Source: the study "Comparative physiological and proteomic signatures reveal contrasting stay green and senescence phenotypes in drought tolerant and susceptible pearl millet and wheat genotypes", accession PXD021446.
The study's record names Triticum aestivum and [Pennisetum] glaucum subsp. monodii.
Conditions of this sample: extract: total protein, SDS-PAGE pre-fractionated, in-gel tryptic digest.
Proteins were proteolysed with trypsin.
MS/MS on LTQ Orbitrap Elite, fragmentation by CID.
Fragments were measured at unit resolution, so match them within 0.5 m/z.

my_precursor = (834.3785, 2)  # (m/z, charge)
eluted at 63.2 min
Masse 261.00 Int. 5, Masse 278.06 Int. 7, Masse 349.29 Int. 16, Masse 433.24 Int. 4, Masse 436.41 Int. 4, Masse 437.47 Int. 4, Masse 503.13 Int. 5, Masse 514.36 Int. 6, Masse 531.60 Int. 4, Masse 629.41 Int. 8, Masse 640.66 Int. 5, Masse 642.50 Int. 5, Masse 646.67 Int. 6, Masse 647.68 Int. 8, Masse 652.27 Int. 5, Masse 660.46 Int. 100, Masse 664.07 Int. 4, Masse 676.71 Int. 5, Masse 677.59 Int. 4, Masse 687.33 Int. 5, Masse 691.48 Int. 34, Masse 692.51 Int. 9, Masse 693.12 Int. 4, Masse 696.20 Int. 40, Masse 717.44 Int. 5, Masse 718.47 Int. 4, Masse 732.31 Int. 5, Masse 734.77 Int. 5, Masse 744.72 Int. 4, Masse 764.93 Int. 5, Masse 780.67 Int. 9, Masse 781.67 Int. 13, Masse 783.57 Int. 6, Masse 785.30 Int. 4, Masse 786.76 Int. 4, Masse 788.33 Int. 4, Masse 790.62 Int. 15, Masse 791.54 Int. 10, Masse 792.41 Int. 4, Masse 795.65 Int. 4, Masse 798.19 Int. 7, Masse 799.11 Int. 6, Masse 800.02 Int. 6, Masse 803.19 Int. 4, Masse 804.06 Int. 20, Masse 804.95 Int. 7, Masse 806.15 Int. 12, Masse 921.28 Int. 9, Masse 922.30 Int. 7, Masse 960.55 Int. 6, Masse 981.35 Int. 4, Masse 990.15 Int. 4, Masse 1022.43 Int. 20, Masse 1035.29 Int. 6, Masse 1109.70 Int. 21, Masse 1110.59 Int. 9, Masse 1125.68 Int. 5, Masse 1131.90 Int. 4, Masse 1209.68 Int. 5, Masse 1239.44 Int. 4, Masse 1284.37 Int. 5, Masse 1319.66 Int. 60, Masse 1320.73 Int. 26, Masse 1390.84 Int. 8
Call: NYAPLSTDDPSASSSR - 0.99
Modified residues: none; Calculated monoisotopic mass: 1666.7435 Da; Precursor error: -0.6 ppm; Measured neutral mass: 1666.742 Da
Labelled peaks:
b2+ 278.06
y3+ or b3+ 349.29
y4+ 436.41
b6-NH3+ 629.41
y13++ 660.46
y7+ 691.48
y7+ M+1 692.51
y14++ 696.20
y8-H2O+ 788.33
y8+ 806.15
y9+ 921.28
y9+ M+1 922.30
b9-NH3+ 960.55
y10+ 1022.43
y11+ 1109.70
y11+ M+1 1110.59
y13+ 1319.66
y13+ M+1 1320.73
y14+ 1390.84